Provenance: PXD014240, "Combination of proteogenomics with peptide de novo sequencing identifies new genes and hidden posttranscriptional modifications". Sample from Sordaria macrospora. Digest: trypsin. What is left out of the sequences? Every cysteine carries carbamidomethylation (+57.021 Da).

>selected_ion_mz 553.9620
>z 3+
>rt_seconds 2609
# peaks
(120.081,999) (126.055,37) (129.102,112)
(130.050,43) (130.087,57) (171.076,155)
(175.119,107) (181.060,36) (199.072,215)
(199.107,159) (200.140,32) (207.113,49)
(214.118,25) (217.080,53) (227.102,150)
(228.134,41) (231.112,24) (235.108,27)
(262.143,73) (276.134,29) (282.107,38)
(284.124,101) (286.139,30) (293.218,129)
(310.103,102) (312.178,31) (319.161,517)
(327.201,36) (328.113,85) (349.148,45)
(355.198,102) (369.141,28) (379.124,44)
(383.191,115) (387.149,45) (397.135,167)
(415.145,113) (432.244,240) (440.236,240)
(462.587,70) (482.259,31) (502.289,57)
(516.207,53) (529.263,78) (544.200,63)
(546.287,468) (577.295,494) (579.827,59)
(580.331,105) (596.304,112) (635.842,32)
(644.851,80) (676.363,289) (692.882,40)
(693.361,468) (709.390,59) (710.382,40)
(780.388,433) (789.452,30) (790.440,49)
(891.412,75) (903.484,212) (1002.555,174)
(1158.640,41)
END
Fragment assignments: imm(F) 120.081, y1 175.119, b3 276.134, internal-PEG 284.124, internal-EGV 286.139, y2 312.178, internal-VNI 327.201, internal-PEGV 383.191, y4 440.236, internal-PEGVV 482.259, y5 577.295, y11++ 579.827, internal-PEGVVN 596.304, y12-NH3++ 635.842, y6 676.363, y13++ 692.882, y7 789.452, y8 903.484, y9 1002.555, y11 1158.640
Possible sequences:
#1 AGFPEGVVNIVHGAHR (prob. 99%)
Mods: none
Formula: C74H114N24O20
Precursor error: +0.0 ppm
Share of listed intensity explained: 39%
Bonds covered: 10 of 15
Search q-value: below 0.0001
Protein: methylmalonate-semialdehyde dehydrogenase (CoA acylating) (SMACR_04851, A0A8S8ZY10)
Protein's organism: Sordaria macrospora
Observed mass: 1658.864 Da
Order not shown by the fragments: A1-F3, P4-E5, G6-V7, G13-A14